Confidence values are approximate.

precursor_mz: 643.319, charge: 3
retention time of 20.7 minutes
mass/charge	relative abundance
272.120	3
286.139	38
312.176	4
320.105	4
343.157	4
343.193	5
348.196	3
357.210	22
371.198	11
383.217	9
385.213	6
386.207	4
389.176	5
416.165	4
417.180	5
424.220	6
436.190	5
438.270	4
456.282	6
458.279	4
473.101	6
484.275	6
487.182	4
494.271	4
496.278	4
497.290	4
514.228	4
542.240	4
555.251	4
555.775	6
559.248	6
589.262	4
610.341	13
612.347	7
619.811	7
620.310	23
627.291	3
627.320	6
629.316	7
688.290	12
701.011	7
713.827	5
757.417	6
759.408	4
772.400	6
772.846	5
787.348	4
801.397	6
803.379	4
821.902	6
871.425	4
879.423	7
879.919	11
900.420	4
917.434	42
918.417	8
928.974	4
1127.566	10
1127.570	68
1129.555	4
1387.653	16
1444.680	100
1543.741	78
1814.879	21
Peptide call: LGDVVGMEPIC(cam)FNLAHR [99%]
Theoretical neutral mass: 1926.9444 Da
Share of listed intensity explained: 72%
Backbone bonds with an ion: 12 of 16
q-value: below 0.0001
From protein: Putative uncharacterized protein YLR173W (YLR173W, Q06247)
Location: 183-199
Peak assignments:
286.139 b3
312.176 y2
357.210 a4
383.217 y3
385.213 b4
417.180 int. VGME
456.282 a5
484.275 b5
555.775 y9-NH3++
610.341 y5
619.811 y10-H2O++
620.310 y10-NH3++
713.827 y12-H2O++
757.417 y6
801.397 b8
821.902 y14++
879.423 y15++
879.919 y15++ isotope
900.420 y7-NH3
917.434 y7
1127.570 y9
1387.653 y11
1444.680 y12
1543.741 y13
1814.879 y16

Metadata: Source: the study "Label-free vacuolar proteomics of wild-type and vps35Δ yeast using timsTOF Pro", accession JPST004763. The biological source of the sample is Saccharomyces cerevisiae. Conditions of this sample: strain: BY4741; material: isolated vacuoles; genotype: vps35 deletion; time: stationary phase. Digest: trypsin. MS/MS acquired on timsTOF Pro.